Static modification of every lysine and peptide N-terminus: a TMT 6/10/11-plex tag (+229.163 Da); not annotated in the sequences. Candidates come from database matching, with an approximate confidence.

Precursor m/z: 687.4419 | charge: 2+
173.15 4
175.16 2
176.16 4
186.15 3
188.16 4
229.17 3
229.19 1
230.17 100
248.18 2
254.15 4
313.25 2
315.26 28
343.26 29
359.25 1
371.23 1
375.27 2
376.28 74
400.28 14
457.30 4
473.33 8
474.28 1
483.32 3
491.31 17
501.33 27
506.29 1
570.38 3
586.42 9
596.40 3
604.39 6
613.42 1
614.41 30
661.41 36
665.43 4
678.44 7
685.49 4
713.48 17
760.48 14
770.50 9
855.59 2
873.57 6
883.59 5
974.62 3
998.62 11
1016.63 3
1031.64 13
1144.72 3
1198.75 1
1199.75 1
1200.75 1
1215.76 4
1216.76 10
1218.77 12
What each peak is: 230.17 (whole tag), 315.26 (a1), 343.26 (b1), 359.25 (y1-NH3), 371.23 (int GTLV), 376.28 (y1), 400.28 (b2), 473.33 (a3), 474.28 (y2-NH3), 483.32 (b3-H2O), 491.31 (y2), 501.33 (b3), 586.42 (a4), 596.40 (b4-H2O), 604.39 (y3), 614.41 (b4), 661.41 (y4), 678.44 (precursor-H2O²⁺), 685.49 (a5), 713.48 (b5), 760.48 (y5), 770.50 (b6), 855.59 (a7), 873.57 (y6), 883.59 (b7), 974.62 (y7), 998.62 (b8), 1031.64 (y8)
Peptide: IGTLVGIDK (confidence 99%)
Modified residues: only the fixed ones; Elemental formula: C57[13C]8H114N12[15N]2O17; Monoisotopic mass: 1372.8695 Da; Mass error: -0.2 ppm; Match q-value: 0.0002; Protein: NADH dehydrogenase [ubiquinone] 1 alpha subcomplex subunit 12 (ND-B17.2, Q9VQD7); Position in protein: 38-46

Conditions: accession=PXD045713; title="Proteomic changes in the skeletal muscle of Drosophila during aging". Organism(s): Drosophila melanogaster. Experimental condition: run type: fraction series; strain: w1118; material: thorax (skeletal muscle), male; mixed conditions: age 1 week and 8 weeks; fraction: 12. The proteins had been digested by trypsin. Peptides were fragmented with HCD and the spectra were recorded on Orbitrap Fusion.